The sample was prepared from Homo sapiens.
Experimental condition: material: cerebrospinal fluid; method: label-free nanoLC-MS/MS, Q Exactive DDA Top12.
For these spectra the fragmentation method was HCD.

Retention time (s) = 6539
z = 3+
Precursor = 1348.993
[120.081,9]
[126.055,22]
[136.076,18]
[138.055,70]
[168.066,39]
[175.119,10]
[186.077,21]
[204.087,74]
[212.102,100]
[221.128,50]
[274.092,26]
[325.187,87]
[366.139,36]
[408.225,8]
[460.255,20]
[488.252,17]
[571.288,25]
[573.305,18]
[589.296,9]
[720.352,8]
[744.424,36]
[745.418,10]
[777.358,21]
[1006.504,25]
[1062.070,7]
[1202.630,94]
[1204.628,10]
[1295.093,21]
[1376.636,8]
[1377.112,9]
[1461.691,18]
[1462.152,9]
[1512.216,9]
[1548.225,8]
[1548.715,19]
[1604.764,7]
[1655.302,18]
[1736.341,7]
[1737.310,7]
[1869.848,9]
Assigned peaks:
175.119,y1 +R
744.424,y6
1006.504,y8 +FD
1202.630,y10 +PV
1869.848,y16
1295.093,y23²⁺
1376.636,y24²⁺ +Y
1461.691,y26²⁺ +GL
1512.216,y27²⁺ +T
1736.341,y31²⁺
573.305,b5
221.128,a2
325.187,internal PNL
488.252,internal PNLY
589.296,internal PNLYT
120.081,imm F
136.076,imm Y
Top candidate: TFPNLYTLATGLYPESHGIVGNSMYDPVFDATFHLR with an M+1 precursor
Assignment confidence: good
Molecular formula: C187H271N45O54S
Intensity explained: 44%
Backbone bonds with an ion: 10 of 35
From protein: Autotaxin (ENPP2, Q13822)
Residues: 210-245